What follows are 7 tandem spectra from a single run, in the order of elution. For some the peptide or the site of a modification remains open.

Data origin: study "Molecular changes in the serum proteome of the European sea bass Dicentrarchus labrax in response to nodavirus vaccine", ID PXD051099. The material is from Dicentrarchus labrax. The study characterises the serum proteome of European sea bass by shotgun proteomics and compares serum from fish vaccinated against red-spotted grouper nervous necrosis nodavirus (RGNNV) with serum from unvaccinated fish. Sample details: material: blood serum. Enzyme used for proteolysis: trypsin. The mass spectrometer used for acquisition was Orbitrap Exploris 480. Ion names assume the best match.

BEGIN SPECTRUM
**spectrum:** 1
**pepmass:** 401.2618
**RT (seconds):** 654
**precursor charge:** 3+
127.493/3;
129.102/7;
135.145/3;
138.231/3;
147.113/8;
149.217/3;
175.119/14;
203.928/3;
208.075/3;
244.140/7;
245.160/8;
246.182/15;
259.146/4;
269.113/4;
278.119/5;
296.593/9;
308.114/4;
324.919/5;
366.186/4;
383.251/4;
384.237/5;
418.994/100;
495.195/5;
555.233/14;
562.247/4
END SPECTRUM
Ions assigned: nothing assigned
Proposed peptide: no peptide assigned

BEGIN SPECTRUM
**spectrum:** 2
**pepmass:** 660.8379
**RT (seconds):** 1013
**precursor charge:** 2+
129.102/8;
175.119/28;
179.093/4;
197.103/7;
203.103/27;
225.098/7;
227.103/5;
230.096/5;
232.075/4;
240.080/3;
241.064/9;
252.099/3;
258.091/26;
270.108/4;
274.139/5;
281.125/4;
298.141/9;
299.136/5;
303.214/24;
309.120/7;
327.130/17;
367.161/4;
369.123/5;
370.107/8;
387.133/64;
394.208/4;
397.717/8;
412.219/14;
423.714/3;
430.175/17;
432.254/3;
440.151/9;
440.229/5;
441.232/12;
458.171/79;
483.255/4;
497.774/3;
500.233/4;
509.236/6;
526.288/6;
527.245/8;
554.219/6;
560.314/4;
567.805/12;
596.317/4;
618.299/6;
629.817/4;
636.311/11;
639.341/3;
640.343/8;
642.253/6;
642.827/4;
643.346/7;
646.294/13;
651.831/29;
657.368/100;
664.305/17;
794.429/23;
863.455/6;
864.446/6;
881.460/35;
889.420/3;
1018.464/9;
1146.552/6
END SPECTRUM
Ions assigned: nothing assigned
Proposed peptide: no reliable match

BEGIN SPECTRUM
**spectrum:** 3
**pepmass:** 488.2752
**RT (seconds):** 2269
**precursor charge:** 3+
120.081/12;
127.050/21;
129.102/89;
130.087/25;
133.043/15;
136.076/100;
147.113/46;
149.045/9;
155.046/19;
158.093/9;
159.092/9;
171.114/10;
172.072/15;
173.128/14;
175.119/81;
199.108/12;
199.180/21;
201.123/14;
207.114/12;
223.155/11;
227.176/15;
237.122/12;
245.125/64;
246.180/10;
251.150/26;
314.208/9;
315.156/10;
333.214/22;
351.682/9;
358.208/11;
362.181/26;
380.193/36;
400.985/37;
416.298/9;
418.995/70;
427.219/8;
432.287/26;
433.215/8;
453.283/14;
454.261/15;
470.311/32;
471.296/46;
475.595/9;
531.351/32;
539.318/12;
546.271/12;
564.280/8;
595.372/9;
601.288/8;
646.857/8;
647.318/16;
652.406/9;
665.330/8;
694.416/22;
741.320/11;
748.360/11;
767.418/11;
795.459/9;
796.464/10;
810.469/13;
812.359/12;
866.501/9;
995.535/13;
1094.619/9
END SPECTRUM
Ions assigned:
y1-H2O 129.102
y1 147.113
y1-NH3 130.087
a1 133.043
Proposed peptide: C(cam)NLMVLKDTLKK
Reliability: doubtful, 30%
Not ruled out: another sequence or form, leaning, 70%

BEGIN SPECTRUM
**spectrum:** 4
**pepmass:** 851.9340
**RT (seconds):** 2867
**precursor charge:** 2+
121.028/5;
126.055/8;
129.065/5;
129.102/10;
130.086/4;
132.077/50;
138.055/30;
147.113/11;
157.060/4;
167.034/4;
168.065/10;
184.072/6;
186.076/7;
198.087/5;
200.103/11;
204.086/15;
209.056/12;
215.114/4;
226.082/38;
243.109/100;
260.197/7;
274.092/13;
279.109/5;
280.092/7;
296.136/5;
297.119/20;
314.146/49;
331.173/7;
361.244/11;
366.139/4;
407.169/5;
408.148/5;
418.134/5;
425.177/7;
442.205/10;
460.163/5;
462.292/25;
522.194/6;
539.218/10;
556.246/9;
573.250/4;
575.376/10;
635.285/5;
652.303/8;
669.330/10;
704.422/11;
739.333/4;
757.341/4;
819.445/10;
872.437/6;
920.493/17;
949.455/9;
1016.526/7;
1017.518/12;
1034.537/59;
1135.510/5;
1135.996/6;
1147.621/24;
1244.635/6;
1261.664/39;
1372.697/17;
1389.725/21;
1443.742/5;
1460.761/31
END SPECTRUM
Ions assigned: nothing assigned
Proposed peptide: unassigned

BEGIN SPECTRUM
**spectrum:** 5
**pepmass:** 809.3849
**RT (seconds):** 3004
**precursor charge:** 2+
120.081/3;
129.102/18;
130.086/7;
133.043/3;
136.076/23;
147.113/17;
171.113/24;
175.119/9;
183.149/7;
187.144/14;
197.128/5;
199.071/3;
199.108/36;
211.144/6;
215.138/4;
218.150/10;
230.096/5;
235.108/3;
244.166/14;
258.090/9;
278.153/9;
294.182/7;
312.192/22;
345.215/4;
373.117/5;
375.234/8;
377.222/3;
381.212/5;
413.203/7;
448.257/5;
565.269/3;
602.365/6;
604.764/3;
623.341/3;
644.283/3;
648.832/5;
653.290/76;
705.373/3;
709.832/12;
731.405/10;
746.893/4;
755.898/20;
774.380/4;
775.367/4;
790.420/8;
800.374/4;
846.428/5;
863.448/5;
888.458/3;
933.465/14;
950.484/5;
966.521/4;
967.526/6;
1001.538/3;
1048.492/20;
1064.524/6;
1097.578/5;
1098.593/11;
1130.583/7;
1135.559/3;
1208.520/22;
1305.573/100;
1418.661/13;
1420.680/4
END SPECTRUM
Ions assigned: nothing assigned
Proposed peptide: unidentified

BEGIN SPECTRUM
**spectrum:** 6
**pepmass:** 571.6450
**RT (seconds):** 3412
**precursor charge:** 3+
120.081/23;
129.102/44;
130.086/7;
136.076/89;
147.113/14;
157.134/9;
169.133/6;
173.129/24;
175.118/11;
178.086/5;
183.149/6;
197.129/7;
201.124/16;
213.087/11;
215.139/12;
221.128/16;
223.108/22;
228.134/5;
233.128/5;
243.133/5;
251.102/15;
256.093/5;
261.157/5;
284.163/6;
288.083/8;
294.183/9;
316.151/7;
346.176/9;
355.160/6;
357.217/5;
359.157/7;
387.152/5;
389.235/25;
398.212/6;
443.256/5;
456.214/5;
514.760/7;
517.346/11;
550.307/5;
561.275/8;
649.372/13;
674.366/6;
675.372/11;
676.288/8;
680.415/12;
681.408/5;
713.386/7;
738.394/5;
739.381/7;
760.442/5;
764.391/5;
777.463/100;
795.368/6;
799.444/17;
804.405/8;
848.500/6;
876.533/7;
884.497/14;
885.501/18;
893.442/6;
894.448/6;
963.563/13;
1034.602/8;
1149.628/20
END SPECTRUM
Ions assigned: nothing assigned
Proposed peptide: none found

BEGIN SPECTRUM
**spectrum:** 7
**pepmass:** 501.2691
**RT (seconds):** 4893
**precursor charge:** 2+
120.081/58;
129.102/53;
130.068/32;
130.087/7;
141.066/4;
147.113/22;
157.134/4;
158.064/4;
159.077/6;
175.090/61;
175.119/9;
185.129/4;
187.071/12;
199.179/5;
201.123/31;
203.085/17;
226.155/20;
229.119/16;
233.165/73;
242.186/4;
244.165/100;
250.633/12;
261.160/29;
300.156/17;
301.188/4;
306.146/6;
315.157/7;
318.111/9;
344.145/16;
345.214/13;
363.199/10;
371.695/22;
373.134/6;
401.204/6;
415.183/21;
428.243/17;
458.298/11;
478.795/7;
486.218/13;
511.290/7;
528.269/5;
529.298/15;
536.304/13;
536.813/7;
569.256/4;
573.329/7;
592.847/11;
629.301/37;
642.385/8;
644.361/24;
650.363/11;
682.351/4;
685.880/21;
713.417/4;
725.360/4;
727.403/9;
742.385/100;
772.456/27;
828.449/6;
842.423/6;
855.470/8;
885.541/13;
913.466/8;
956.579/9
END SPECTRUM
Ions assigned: nothing assigned
Proposed peptide: unidentified